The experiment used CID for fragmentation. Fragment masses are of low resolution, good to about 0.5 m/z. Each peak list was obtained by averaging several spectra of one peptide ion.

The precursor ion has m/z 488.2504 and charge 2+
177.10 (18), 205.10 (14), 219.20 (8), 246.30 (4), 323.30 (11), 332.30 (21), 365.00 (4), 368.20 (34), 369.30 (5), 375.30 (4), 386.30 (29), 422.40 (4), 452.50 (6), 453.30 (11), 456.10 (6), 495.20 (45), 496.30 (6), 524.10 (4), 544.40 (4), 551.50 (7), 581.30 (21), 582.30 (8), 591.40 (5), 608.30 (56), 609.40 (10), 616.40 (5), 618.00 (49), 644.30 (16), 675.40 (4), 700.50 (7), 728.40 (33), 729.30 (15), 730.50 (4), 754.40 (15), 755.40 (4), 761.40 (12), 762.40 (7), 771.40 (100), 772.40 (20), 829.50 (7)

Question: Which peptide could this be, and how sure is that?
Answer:
#1 GFYLYGQK | near certain, 99%

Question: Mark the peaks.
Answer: 332.30 y3, 495.20 y4, 608.30 y5, 771.40 y6, 386.30 y6++, 205.10 b2, 368.20 b3, 644.30 b5, 829.50 b7, 591.40 y5-NH3, 754.40 y6-NH3, 177.10 a2, 616.40 a5, 369.30 b3 iso1, 496.30 y4 iso1, 609.40 y5 iso1, 755.40 y6-NH3 iso1, 772.40 y6 iso1

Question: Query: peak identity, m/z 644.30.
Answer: What appears at m/z 644.30 is b5, namely the first 5 residues (GFYLY), charge 1+.

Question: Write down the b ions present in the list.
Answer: b2, b3, b5 and b7.